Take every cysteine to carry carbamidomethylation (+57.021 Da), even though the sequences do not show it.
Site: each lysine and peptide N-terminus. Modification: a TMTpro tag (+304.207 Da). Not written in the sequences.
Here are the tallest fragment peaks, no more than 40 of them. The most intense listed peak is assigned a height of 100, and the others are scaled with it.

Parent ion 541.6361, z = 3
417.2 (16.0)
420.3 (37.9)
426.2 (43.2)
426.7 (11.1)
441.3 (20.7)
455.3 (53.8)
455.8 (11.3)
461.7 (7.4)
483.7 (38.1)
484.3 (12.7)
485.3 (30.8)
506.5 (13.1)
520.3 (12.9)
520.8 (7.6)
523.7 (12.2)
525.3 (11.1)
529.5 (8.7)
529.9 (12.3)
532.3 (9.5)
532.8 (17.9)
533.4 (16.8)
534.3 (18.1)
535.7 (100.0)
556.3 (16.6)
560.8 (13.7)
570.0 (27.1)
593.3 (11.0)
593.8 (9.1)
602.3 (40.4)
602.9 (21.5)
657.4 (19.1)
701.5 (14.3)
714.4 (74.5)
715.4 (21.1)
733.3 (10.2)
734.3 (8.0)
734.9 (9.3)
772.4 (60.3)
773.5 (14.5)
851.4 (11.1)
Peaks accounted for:
485.3 → y5
556.3 → y6 +A
657.4 → y7 +T
714.4 → y8 +G
851.4 → y9 +H
426.2 → y9 2+
461.7 → y10 2+ +A
420.3 → b1 +D
533.4 → b2 +L
701.5 → b4 +PA
772.4 → b5 +A
455.3 → b6 2+ +H
483.7 → b7 2+ +G
534.3 → b8 2+ +T
570.0 → b9 2+ +A
560.8 → b9-H2O 2+
602.3 → y13 2+ or a3
535.7 → p-H2O 3+
715.4 → y8 isotope
773.5 → b5 isotope
Ranking:
  DLPAAHGTAPAAAR, confident
PTMs: only the fixed ones; Formula: C64[13C]7H116N20[15N]2O21; Calculated monoisotopic mass: 1621.8861 Da; Intensity explained: 73%; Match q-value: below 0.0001; Protein's organism: Streptomyces formicae; Neutral mass: 1621.886 Da; Order taken from the database: P3-A4, P10-R14

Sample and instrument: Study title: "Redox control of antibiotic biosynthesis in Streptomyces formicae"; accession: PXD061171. Sample from Streptomyces formicae. The proteins were cleaved with trypsin. Mass spectrometer Orbitrap Eclipse, fragmentation CID. Low-resolution MS/MS; allow 0.5 m/z on fragment masses.